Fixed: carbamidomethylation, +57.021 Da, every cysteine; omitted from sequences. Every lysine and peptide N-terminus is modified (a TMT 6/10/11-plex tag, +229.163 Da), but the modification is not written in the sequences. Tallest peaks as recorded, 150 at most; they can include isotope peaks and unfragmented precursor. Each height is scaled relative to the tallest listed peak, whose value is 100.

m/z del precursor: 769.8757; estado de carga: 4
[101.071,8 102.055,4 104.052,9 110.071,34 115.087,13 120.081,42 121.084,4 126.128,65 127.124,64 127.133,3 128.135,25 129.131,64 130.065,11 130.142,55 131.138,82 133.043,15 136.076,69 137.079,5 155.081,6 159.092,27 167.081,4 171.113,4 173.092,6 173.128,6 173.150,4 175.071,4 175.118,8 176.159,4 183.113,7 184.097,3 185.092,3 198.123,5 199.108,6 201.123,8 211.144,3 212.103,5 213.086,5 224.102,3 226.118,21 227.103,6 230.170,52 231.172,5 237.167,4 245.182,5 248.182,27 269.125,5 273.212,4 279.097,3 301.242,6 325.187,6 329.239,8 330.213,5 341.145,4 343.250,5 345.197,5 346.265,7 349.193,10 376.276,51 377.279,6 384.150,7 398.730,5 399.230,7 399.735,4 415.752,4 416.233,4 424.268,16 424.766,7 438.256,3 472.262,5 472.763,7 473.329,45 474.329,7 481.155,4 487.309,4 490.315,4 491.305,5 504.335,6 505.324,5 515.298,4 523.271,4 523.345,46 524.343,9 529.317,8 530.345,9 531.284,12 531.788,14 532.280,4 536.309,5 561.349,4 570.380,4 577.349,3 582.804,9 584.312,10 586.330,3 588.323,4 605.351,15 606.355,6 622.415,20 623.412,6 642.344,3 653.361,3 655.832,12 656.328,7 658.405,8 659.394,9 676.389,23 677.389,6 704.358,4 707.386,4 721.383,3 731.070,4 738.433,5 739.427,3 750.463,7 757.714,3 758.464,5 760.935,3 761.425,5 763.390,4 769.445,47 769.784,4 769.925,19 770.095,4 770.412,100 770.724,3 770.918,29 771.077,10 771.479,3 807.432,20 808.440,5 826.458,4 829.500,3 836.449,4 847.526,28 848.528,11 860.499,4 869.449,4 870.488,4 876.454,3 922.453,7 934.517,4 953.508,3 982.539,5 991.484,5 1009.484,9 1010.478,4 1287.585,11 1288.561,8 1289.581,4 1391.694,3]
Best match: VFEAMN[+0.9840]SYDLGCGPGGGDTAPQVFK
Assignment confidence: very high
Next best: none in contention
Precursor error: +0.4 ppm
Intensity explained: 52%
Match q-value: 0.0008
Order taken from the database: F2-E3, Y8-D9, L10-P14, G15-A20
Explained peaks: y1 376.276, y2 523.345, y3 622.415, y4 750.463, y5 847.526, y5++ 424.268, y11++ 653.361, b1 329.239, b3 605.351, b4 676.389, b5 807.432, b6 922.453, b7 1009.484, b9 1287.585, y5-NH3++ 415.752, y13-H2O++ 721.383, b7-H2O 991.484, a1 301.242, a3 577.349, internal GPG 212.103, internal GPGG 269.125, internal PQV 325.187, internal PGGGD 384.150, internal N[+0.9840]SYD 481.155, imm. Q 101.071, imm. E 102.055, imm. M 104.052, imm. F 120.081, imm. C(cam) 133.043, imm. Y 136.076, tag ion 230.170, reporter 126.128, reporter 127.124, reporter 127.133, reporter 128.135, reporter 129.131, reporter 130.142, reporter 131.138, imm. F M+1 121.084, imm. Y M+1 137.079, tag ion M+1 231.172, y1 M+1 377.279, y5++ M+1 424.766, y2 M+1 524.343, b3 M+1 606.355, b4 M+1 677.389, b5 M+1 808.440, y5 M+1 848.528

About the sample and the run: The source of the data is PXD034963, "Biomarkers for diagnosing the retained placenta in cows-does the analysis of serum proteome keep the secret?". Species of origin: Bos taurus. Experimental condition: material: serum; time: 12-24 h after calving; mixed groups: retained placenta and physiologic puerperium samples plus pooled internal standard. Digestion enzyme: trypsin. Mass spectrometer: Q Exactive.